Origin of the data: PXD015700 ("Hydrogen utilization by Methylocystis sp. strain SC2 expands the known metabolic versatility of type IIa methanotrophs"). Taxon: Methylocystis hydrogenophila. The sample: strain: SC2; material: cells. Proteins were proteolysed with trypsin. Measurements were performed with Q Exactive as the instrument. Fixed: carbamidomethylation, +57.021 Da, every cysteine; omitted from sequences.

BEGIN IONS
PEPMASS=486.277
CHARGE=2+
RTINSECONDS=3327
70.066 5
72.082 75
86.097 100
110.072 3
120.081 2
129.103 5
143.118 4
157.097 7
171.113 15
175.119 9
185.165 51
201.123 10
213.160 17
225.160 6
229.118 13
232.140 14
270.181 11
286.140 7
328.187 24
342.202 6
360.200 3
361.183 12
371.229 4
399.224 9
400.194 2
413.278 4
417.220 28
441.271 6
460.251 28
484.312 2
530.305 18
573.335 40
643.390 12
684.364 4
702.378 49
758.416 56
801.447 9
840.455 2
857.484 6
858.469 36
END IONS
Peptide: LGVELVEGR, probability 0.99
Modified residues: none
Molecular formula: C42H74N12O14
Monoisotopic mass: 970.5447 Da
Share of listed intensity explained: 76%
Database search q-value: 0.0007
Neutral mass: 970.539 Da
Ion assignments: 72.082 -> immonium V, 86.097 -> immonium L/I, 129.103 -> int(GV-CO), 143.118 -> a2, 157.097 -> int(GV), 171.113 -> b2, 175.119 -> y1, 185.165 -> int(LV-CO), 201.123 -> int(VE-CO), 213.160 -> int(LV), 229.118 -> int(VE), 232.140 -> y2, 270.181 -> b3, 286.140 -> int(GVE), 342.202 -> int(VEL), 361.183 -> y3, 371.229 -> a4, 399.224 -> b4, 441.271 -> int(VELV), 460.251 -> y4, 573.335 -> y5, 684.364 -> y6-H2O, 702.378 -> y6, 801.447 -> y7, 840.455 -> y8-H2O, 858.469 -> y8